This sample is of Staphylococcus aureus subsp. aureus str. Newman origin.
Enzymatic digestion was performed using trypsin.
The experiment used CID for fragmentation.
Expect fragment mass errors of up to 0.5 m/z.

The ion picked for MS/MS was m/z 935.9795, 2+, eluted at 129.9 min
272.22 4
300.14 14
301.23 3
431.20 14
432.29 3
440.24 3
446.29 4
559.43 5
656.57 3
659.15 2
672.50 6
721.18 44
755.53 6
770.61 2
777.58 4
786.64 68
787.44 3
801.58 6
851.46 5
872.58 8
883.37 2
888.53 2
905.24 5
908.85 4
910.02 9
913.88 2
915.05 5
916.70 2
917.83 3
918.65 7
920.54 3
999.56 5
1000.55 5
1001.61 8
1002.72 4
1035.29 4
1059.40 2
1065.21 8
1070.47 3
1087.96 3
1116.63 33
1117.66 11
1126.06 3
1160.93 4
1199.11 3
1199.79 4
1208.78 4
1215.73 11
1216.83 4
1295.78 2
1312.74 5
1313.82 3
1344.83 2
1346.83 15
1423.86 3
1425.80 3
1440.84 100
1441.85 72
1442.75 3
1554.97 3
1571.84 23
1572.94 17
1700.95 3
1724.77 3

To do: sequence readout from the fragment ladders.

The precursor at m/z 935.9795, charge 2+, has a neutral mass of 1869.944 Da.

From the C-terminus, the y series, with water plus one proton (19.018) as its origin:
y ion 446.29: +427.27 = residues left unassigned
y ion 559.43: +113.14 = L/I
y ion 672.50: +113.07 = L/I
y ion 801.58: +129.08 = E
y ion 872.58: +71.00 = A
y ion 1001.61: +129.03 = E
y ion 1116.63: +115.02 = D
y ion 1215.73: +99.10 = V
y ion 1440.84: +225.11 = a gap that may be K/Q + P (this step gives no order)
y ion 1571.84: +131.00 = M
y ion 1700.95: +129.11 = E
Last y ion to MH+: 170.00 = L/I with the terminal +57.02

b series (read from the N-terminus; start 1.007, a proton):
b2 300.14: +299.13 = a gap that may be L/I + W (this step gives no order)
b3 431.20: +131.06 = M
b ion 755.53: +324.33 = residues left unassigned
b ion 999.56: +244.03 = a gap that may be D + E, or F + P, or L/I + M, or M(+15.99) + P (this step gives no order)
b ion 1070.47: +70.91 = A
b ion 1312.74: +242.27 = a gap that may be E + L/I, or K/Q + N (this step gives no order)
b ion 1425.80: +113.06 = L/I
b ion 1724.77: +298.97 = a gap that may be L/I + W (this step gives no order)
What remains between the final b ion and the whole peptide (MH+, less water)? 128.17 = K/Q

Putting the steps together: (+57.02)-LEM{225.11}VDEAELL{298.97}(K/Q). This is not a full sequence. Any L could be I.

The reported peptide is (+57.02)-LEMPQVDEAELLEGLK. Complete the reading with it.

Gap 225.11 -> PQ (225.111)
Gap 298.97 -> EGL (299.148)
Total: 1869.939 Da calculated, 1869.944 Da from the precursor.

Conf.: highly likely
Ions assigned:
272.22	a2
300.14	b2
431.20	b3
432.29	b3 M+1
446.29	y4
559.43	y5
672.50	y6
721.18	y13^2
755.53	b6
786.64	y14^2
801.58	y7
872.58	y8
999.56	b8
1001.61	y9
1002.72	y9 M+1
1070.47	b9
1116.63	y10
1117.66	y10 M+1
1215.73	y11
1216.83	y11 M+1
1295.78	b11-17
1312.74	b11
1313.82	b11 M+1
1423.86	y13-17
1425.80	b12
1440.84	y13
1441.85	y13 M+1
1571.84	y14
1572.94	y14 M+1
1700.95	y15
1724.77	b15